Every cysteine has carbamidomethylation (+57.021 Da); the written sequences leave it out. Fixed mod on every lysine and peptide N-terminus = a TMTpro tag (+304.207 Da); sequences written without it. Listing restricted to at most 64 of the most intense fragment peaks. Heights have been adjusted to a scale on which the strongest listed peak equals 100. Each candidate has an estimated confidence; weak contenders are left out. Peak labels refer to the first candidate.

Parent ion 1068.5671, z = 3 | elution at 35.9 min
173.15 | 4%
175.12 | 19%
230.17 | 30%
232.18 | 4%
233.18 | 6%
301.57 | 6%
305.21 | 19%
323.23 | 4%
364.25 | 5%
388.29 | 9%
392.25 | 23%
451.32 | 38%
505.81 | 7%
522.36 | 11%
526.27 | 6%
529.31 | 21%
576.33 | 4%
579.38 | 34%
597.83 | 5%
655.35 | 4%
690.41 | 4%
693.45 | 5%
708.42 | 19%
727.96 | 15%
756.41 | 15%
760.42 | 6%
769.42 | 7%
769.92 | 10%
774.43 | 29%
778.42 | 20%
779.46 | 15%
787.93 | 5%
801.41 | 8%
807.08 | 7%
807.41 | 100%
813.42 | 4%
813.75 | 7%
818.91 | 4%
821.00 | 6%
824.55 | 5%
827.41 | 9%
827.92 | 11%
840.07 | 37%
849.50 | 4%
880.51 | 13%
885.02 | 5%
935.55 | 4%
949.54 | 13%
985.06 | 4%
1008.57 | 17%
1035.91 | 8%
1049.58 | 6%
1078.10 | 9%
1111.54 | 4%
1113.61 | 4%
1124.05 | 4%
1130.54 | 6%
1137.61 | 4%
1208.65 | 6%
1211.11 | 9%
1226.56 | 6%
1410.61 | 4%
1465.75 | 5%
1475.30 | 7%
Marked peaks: intact tag = 305.21, a1+ = 364.25, b1+ = 392.25, y1+ = 451.32, y2+ = 522.36, y3+ = 579.38, y4-H2O+ = 690.41, b4++ = 693.45, y4+ = 708.42, b5-H3PO4++ = 727.96, y5+ = 779.46, b7-H3PO4++ = 821.00, b2+ = 824.55, b8-H3PO4++ = 849.50, y6+ = 880.51, b9-H3PO4++ = 885.02, b10-H3PO4++ = 949.54, b11-H3PO4++ = 985.06, y8+ = 1008.57, prec-H3PO4+++ = 1035.91, b12-H3PO4++ = 1049.58, b13-H3PO4++ = 1078.10, b14-H3PO4++ = 1113.61, y9+ = 1137.61, y10+ = 1208.65, y13+ = 1465.75
Assignment: SKKES[+79.9663]GEGAEAEGATAEGAK (secure)
PTMs: phosphorylation on S5
Bonds covered: 13 of 19
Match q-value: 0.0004
Protein match: Myristoylated alanine-rich C-kinase substrate (Marcks, P26645)
Species: Mus musculus
Residues whose order the peaks leave open: K3-E4, S5-E7, G8-E10, G13-A14

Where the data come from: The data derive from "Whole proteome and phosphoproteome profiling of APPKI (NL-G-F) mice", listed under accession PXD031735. Source organism: Mus musculus. The proteins underwent trypsin digestion. Run on Q Exactive HF, fragmented with HCD.